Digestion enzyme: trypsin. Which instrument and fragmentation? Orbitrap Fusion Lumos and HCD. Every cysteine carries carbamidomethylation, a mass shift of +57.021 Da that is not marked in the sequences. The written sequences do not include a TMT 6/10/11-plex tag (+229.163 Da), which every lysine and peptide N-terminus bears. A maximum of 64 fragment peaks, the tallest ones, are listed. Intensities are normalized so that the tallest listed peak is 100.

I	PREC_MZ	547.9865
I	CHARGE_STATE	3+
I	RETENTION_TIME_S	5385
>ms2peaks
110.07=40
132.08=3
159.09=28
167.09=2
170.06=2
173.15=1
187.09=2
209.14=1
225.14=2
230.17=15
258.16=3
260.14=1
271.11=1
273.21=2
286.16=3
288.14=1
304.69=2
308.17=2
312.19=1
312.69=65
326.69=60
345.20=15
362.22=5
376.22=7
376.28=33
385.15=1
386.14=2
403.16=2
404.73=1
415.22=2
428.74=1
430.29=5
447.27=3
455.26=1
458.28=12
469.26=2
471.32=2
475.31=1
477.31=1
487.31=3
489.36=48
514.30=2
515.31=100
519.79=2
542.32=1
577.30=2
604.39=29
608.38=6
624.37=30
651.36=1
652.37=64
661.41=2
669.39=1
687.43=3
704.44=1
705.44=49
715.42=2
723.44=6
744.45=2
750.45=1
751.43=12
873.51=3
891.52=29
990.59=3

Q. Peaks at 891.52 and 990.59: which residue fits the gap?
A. The gap is 99.07, which matches valine (V), residue mass 99.07.

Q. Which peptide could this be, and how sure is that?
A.
  DLGHVWTDIK	0.99

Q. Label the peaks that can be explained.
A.
  110.07 imm H
  159.09 imm W
  230.17 intact tag
  258.16 internal VW-CO
  260.14 internal WT-CO
  286.16 internal VW
  288.14 internal WT
  308.17 internal LGH
  326.69 b4++
  345.20 b1
  376.22 b5++
  376.28 y1
  385.15 internal WTD-H2O
  403.16 internal WTD
  430.29 a2
  458.28 b2
  469.26 b6++
  487.31 a3
  489.36 y2
  515.31 b3
  519.79 b7++
  577.30 b8++
  604.39 y3
  624.37 a4
  652.37 b4
  687.43 y4-H2O
  705.44 y4
  723.44 a5
  751.43 b5
  873.51 y5-H2O
  891.52 y5
  990.59 y6